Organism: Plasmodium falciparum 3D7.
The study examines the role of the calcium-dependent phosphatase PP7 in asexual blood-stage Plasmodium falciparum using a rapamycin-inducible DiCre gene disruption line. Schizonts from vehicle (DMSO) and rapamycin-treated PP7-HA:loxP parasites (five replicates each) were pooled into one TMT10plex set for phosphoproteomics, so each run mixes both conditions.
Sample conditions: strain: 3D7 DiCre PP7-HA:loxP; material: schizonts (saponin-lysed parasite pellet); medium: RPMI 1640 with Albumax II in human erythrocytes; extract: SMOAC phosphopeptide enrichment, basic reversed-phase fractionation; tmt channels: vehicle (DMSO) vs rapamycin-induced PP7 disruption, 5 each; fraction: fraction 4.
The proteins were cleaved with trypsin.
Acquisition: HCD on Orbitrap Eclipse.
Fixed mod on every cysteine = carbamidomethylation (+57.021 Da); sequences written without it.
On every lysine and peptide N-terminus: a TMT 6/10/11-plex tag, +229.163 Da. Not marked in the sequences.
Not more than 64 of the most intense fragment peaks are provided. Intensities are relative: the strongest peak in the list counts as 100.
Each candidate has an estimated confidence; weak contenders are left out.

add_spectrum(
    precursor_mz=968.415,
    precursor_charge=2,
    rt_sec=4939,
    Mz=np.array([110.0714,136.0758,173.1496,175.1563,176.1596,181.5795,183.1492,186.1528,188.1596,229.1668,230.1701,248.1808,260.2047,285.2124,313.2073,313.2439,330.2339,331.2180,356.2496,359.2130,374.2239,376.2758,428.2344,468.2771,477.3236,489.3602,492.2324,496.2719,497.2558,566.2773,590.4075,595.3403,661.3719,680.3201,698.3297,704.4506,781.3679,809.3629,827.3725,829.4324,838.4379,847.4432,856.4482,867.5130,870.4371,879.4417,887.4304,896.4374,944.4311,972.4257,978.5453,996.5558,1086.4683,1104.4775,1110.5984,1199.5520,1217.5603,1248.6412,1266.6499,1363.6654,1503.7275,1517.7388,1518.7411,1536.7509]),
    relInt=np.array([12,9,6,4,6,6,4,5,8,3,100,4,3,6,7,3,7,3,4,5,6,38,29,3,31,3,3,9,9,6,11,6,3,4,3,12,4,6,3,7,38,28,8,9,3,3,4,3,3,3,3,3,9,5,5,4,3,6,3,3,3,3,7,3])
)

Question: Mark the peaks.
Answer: 376.2758 y1, 477.3236 y2, 590.4075 y3, 704.4506 y4, 867.5130 y5, 996.5558 y6, 1110.5984 y7, 492.2324 b2, 978.5453 y6-H2O, 428.2344 b2-CH4SO, 136.0758 Y immonium, 230.1701 tag ion

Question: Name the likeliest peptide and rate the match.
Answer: M[Oxidation]DS[Phospho]S[Phospho]NEYNITK
Confidence: 99%

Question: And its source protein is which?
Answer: Uncharacterized protein (PF3D7_1327300, A0A5K1K8E0), residues 1643 to 1653.

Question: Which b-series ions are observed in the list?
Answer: b2.